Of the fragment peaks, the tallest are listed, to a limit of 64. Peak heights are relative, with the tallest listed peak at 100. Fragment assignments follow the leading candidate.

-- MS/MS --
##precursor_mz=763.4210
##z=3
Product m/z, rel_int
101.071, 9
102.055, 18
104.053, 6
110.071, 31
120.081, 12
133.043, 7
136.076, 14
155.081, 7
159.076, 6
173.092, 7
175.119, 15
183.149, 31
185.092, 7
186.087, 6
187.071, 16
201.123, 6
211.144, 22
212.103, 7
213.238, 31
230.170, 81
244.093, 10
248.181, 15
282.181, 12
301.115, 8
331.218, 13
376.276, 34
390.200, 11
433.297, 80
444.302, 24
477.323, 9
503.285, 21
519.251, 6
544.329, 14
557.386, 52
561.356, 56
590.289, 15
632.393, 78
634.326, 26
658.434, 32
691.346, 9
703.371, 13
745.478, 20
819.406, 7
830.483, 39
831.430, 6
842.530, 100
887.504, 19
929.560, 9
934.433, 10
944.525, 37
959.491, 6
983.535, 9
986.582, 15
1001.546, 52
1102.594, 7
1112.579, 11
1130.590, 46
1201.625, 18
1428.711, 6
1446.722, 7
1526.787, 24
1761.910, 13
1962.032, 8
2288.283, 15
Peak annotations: 376.28 = y1 | 433.30 = y2 | 561.36 = y3 | 632.39 = y4 | 745.48 = y5 | 842.53 = y6 | 929.56 = y7 | 986.58 = y8 | 331.22 = b1 | 444.30 = b2 | 557.39 = b3 | 658.43 = b4 | 830.48 = b6 | 887.50 = b7 | 944.53 = b8 | 1001.55 = b9 | 1130.59 = b10 | 1201.63 = b11 | 1446.72 = b14 | 983.54 = b9-H2O | 1112.58 = b10-H2O | 1428.71 = b14-H2O | 1102.59 = a10 | 155.08 = internal AT-H2O | 159.08 = internal TG | 173.09 = internal AT | 183.15 = internal PL-CO | 185.09 = internal SP | 186.09 = internal QG | 187.07 = internal GE | 211.14 = internal PL | 244.09 = internal GGE | 282.18 = internal PLA | 301.12 = internal GGGE | 101.07 = imm. Q | 102.06 = imm. E | 230.17 = intact tag
Peptide: [TMT6plex]-TLLTGDGGGEATGSPLAQGK[TMT6plex]
Confidence: 0.99
Modifications: a TMT 6/10/11-plex tag on the N-terminus and a TMT 6/10/11-plex tag on K20; Chemical formula: C92[13C]8H168N24[15N]2O34; Calculated monoisotopic mass: 2287.2425 Da; Precursor mass error: -0.6 ppm; Matched intensity: 74%; Bond coverage: 18 of 19; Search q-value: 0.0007; Observed mass: 2287.241 Da; Residues whose order the peaks leave open: G5-D6

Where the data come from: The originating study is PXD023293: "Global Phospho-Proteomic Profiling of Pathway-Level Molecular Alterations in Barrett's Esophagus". Sample source (organism): Homo sapiens. Conditions of this sample: material: esophageal biopsy; multiplexed: Barrett's esophagus, paired adjacent normal and non-Barrett's control biopsies. The sample was digested using trypsin. Mass spectrometer used: Q Exactive HF-X. Note that fragments of known charge are reported as if singly charged.